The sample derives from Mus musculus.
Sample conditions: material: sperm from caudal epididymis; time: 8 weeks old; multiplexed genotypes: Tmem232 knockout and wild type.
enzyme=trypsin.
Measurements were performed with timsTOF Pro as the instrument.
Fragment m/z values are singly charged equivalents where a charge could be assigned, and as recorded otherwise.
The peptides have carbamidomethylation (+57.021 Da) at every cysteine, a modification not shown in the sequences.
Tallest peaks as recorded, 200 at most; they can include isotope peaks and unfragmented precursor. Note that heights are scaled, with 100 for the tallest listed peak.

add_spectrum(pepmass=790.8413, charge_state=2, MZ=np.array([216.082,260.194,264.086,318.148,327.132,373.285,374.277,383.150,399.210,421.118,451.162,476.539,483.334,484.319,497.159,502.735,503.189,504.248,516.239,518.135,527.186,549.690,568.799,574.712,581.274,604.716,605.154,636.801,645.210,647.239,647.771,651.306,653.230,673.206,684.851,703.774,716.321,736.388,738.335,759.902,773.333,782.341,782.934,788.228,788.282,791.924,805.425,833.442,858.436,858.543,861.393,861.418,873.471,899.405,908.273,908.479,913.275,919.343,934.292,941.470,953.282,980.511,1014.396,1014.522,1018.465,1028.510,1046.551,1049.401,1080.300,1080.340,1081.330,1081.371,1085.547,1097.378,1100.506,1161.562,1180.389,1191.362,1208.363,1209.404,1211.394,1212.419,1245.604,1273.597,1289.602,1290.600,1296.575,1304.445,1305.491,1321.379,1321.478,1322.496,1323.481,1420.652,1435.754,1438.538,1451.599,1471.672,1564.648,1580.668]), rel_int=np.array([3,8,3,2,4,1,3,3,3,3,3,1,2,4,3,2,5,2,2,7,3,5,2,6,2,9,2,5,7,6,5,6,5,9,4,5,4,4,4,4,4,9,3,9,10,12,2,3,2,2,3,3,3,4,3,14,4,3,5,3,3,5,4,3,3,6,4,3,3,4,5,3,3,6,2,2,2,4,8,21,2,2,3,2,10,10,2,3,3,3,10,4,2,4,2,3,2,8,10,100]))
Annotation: 1580.67 precursor | 908.48 y7 | 1321.48 b10 | 1289.60 y10 | 1290.60 y10 isotope | 673.21 b5 | 788.23 b6 | 782.34 precursor-NH3++ | 260.19 y2 | 645.21 a5 | 518.14 b4-H2O | 1028.51 y8-NH3 | 636.80 y10-NH3++ | 484.32 y4-NH3 | 1420.65 y11 | 1080.34 b8 | 1191.36 b9-NH3 | 421.12 b3 | 497.16 internal EDHD | 1304.45 b10-NH3 | 264.09 a2 | 373.29 y3
Suggested sequence: CMEDHDYEQLLK
Confidence: very strong
PTMs: only the fixed ones
Theoretical neutral mass: 1579.6647 Da
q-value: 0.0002
Source protein: L-amino-acid oxidase (Il4i1, O09046)
Neutral mass: 1579.668 Da